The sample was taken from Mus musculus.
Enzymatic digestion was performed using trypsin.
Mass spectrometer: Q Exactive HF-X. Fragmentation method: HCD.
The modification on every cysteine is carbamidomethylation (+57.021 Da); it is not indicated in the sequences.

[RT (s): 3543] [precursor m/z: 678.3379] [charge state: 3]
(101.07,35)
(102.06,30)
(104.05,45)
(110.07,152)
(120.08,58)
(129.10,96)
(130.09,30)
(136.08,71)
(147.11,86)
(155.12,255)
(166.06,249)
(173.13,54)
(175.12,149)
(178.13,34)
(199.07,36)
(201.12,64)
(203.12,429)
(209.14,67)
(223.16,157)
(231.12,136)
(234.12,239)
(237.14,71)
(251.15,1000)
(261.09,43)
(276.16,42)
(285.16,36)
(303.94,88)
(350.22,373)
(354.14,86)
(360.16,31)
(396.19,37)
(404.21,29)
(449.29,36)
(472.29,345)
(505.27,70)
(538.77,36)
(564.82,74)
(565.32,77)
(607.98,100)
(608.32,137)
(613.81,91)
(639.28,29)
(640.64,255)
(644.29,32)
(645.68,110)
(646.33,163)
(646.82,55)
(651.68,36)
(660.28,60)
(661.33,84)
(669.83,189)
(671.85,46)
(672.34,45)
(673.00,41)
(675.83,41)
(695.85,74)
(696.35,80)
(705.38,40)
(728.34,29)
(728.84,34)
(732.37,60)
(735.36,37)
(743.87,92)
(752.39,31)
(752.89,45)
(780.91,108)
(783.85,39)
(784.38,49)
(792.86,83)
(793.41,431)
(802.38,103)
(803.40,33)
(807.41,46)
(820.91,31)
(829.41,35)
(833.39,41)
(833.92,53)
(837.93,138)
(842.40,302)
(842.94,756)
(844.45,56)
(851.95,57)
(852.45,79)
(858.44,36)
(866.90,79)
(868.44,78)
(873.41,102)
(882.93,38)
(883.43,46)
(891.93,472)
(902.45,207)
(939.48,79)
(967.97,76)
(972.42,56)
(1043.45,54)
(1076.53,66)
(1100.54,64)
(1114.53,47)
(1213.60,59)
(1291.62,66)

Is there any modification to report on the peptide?
Yes, namely phosphorylation on S13.

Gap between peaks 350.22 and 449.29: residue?
The gap is 99.07, which matches valine (V), residue mass 99.07.

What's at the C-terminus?
Arginine (R).

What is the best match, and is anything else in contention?
LHVVENDFVGRQS(+79.97)PVTR
Reliability: 95%
Other possibilities: none close

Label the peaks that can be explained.
Q immonium = 101.07, E immonium = 102.06, H immonium = 110.07, F immonium = 120.08, internal-VT-CO = 173.13, y1 = 175.12, internal-VT = 201.12, internal-HV-CO = 209.14, a2 = 223.16, internal-HV = 237.14, b2 = 251.15, b3 = 350.22, b4 = 449.29, y4 = 472.29, y10-H3PO4^2 = 564.82, y10-H3PO4^2 isotope = 565.32, y10^2 = 613.81, y5 = 639.28, y16^3 = 640.64, precursor-H3PO4^3 = 645.68, precursor-H2O^3 = 672.34, y12^2 = 728.34, y12^2 isotope = 728.84, b13-H3PO4^2 = 732.37, y13-H3PO4^2 = 743.87, b14-H3PO4^2 = 780.91, y13-H2O^2 = 783.85, y13^2 = 792.86, y14-H3PO4^2 = 793.41, b7 = 807.41, y14-H2O^2 = 833.39, y14^2 = 842.40, y15-H3PO4^2 = 842.94, y15-H2O^2 = 882.93, y15-NH3^2 = 883.43, y15^2 = 891.93